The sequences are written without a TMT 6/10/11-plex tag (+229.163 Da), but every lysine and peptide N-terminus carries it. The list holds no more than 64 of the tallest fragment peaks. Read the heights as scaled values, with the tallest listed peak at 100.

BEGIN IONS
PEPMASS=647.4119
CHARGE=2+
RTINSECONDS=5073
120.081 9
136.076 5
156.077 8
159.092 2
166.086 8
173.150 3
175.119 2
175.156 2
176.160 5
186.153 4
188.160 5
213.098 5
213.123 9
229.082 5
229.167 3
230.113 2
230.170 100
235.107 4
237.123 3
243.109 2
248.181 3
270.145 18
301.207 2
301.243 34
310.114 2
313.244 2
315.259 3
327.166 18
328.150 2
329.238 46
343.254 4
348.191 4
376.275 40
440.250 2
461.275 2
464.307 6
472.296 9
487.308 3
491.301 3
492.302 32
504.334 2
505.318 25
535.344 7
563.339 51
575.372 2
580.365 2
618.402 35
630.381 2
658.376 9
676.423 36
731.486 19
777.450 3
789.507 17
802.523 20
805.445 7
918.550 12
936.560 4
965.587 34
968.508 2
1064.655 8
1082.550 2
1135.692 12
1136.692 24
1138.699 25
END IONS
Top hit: VYALLEK
Certainty: 75%
Other contenders: VYAILEK, probability 20%
Ions assigned, taking the likeliest candidate:
m/z 230.170: cleaved tag
m/z 563.339: b3
m/z 329.238: b1
m/z 376.275: y1
m/z 676.423: b4
m/z 618.402: y3
m/z 301.243: a1
m/z 965.587: y6
m/z 492.302: b2
m/z 505.318: y2
m/z 802.523: y5
m/z 731.486: y4
m/z 789.507: b5
m/z 918.550: b6
m/z 535.344: a3
m/z 464.307: a2
m/z 136.076: Imm-Y
m/z 235.107: internal YA
m/z 348.191: internal YAL
m/z 487.308: y2-H2O
m/z 461.275: internal YALL

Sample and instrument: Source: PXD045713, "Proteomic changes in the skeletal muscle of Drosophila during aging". Organism(s): Drosophila melanogaster. Digestion: trypsin. Recorded with HCD fragmentation (instrument: Orbitrap Fusion).